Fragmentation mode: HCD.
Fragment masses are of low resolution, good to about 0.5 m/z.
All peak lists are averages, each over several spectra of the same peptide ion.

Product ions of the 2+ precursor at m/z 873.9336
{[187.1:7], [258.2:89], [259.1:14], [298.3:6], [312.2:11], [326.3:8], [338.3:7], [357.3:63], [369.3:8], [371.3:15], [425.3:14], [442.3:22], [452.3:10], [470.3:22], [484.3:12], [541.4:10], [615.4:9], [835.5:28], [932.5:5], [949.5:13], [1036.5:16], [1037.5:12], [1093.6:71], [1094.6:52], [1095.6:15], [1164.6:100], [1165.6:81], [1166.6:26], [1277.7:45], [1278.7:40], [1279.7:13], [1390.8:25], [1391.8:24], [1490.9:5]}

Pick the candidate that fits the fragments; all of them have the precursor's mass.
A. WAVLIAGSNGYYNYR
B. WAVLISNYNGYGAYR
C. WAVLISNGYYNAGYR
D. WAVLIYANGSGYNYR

Option A.

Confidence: very strong, 99%
Fragment matches: 258.2 -> b2, 338.3 -> y2, 357.3 -> b3, 442.3 -> a4, 452.3 -> y3 or b4-H2O, 470.3 -> b4, 615.4 -> y4, 835.5 -> y6, 932.5 -> y7-NH3, 949.5 -> y7, 1036.5 -> y8, 1037.5 -> y8 M+1, 1093.6 -> y9, 1094.6 -> y9 M+1, 1164.6 -> y10, 1165.6 -> y10 M+1, 1277.7 -> y11, 1278.7 -> y11 M+1, 1390.8 -> y12